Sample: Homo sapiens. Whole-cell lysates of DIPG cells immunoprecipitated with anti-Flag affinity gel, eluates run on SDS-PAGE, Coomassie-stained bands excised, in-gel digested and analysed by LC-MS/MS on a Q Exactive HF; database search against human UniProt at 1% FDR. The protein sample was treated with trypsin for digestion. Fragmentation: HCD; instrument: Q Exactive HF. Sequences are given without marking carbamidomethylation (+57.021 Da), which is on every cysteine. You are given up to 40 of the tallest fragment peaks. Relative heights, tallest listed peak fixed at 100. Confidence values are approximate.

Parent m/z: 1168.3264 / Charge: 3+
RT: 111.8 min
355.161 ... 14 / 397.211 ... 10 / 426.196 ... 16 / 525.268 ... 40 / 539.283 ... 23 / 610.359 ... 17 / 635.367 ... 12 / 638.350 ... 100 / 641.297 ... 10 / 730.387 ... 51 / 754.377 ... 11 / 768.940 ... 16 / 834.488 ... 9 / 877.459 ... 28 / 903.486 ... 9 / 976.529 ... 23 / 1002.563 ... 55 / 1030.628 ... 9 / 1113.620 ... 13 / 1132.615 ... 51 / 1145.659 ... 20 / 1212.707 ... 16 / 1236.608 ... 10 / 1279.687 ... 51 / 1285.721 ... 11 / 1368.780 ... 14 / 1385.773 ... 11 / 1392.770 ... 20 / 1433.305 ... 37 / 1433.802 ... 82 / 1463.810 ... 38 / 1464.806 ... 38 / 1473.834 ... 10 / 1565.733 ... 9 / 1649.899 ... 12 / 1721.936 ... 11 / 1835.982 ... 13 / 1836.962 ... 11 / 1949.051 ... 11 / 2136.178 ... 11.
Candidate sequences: {"IPAGEAVPGPLPLGVSVIDASVALFGVVFPHVSYK": 0.90}
Modifications: none | Error: +8.5 ppm | Share of listed intensity explained: 81% | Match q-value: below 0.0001 | Species: Homo sapiens | Measured neutral mass: 3501.957 Da | Residues whose order the peaks leave open: I1-A6, P8-L11, P12-L13, G14-V15, S16-V17, D19-A20, S21-V22, G26-V27, P30-V32, S33-K35
Assigned peaks:
y3: 397.211
y6: 730.387
y7: 877.459
y8: 976.529
y10: 1132.615
y11: 1279.687
y12: 1392.770
y13: 1463.810
y15: 1649.899
y17: 1835.982
y18: 1949.051
y28^2+: 1433.305
b6: 539.283
b7: 638.350
b11: 1002.563
b13: 1212.707
b15: 1368.780
y29-H2O^2+: 1473.834
a7: 610.359
internal-PAGE: 355.161
internal-PAGEA: 426.196
internal-PAGEAV: 525.268
y28^2+ iso1: 1433.802
y13 iso1: 1464.806